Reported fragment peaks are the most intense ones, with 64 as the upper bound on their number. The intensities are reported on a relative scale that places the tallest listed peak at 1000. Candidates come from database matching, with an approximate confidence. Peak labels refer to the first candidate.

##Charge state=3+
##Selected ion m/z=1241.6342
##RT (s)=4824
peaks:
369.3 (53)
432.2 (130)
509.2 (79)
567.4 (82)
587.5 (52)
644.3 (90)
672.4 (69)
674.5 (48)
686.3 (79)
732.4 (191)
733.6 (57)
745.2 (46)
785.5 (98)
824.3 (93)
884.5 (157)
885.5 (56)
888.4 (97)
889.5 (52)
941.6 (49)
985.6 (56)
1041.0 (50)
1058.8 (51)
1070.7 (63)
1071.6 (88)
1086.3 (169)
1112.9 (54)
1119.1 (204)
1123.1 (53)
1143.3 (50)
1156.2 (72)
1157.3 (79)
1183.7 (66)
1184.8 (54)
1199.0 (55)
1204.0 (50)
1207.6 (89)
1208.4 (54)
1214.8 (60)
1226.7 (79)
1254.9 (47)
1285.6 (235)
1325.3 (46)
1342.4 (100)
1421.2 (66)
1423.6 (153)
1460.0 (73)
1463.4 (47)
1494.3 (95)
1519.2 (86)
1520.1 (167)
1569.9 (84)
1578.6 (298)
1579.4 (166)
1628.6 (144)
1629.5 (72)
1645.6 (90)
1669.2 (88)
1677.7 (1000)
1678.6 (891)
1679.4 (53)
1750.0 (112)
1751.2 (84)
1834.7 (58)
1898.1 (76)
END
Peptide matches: no confident match

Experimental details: Species: Cutibacterium granulosum DSM 20700. The protease here was trypsin. Instrument = Orbitrap Fusion Lumos; fragmentation = CID. Fragment tolerance: 0.5 m/z.